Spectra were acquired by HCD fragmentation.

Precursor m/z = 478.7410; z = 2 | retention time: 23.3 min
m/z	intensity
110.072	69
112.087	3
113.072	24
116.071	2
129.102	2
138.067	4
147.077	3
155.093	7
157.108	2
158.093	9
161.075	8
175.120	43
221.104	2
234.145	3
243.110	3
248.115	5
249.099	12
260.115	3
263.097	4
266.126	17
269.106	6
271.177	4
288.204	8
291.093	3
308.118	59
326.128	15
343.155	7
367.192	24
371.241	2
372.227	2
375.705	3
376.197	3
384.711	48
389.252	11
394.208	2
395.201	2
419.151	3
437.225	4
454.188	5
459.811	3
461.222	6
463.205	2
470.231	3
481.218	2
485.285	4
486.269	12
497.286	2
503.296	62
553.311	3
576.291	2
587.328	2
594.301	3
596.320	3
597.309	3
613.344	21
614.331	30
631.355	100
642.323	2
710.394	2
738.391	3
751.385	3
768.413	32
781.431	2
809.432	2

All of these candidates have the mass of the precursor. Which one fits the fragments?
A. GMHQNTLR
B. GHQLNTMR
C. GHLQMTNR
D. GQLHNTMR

Answer: A

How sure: near certain
Fragment ions: 175.12 [y1]; 288.20 [y2]; 389.25 [y3]; 503.30 [y4]; 631.36 [y5]; 768.41 [y6]; 384.71 [y6^2+]; 326.13 [b3]; 454.19 [b4]; 157.11 [y1-H2O]; 158.09 [y1-NH3]; 271.18 [y2-NH3]; 371.24 [y3-H2O]; 372.23 [y3-NH3]; 485.29 [y4-H2O]; 486.27 [y4-NH3]; 613.34 [y5-H2O]; 614.33 [y5-NH3]; 751.39 [y6-NH3]; 375.71 [y6-H2O^2+]; 376.20 [y6-NH3^2+]; 308.12 [b3-H2O]; 161.08 [a2]; 470.23 [p-NH3^2+]; 243.11 [int(QN)]; 266.13 [int(HQ)]; 269.11 [int(MH)]; 481.22 [int(HQNT)]; 110.07 [immonium H]; 112.09 [immonium R-NH3]